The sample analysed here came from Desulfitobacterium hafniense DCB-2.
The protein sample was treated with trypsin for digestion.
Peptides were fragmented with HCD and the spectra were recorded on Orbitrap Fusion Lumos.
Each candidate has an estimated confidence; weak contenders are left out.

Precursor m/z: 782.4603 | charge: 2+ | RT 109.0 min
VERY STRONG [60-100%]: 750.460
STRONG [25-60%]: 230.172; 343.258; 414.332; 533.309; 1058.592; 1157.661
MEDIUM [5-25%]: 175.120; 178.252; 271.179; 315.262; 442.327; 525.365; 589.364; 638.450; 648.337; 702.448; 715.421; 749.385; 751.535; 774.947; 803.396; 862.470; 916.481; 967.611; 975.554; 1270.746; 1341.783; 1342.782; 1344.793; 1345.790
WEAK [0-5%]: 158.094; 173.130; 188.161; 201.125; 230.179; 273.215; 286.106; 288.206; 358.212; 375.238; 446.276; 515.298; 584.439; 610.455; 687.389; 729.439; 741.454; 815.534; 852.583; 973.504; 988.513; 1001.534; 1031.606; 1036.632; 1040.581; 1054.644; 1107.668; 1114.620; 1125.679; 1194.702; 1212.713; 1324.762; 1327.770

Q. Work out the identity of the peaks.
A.
mz,ion
158.094,y1-NH3
175.120,y1
230.172,tag ion
271.179,y2-NH3
288.206,y2
315.262,a1
343.258,b1
358.212,y3-NH3
375.238,y3
414.332,a2
442.327,b2
446.276,y4
515.298,y5-H2O
525.365,b3-CH4SO
533.309,y5
589.364,b3
638.450,b4-CH4SO
648.337,y6
702.448,b4
749.385,y7
750.460,precursor-CH4SO^2
751.535,b5-CH4SO
815.534,b5
852.583,b6-CH4SO
862.470,y8
967.611,b7-CH4SO
975.554,y9
1031.606,b7
1054.644,b8-CH4SO
1058.592,y10-CH4SO
1125.679,b9-CH4SO
1157.661,y11-CH4SO
1212.713,b10-CH4SO

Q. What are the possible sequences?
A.
#1 (tmt)-LVM(ox)LLTDSASIR - 0.99

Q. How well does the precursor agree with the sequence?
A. Error in ppm: +10.0 (calculated m/z 782.4525).

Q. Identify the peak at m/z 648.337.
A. m/z 648.337: y6, the last 6 residues (DSASIR), charge 1+.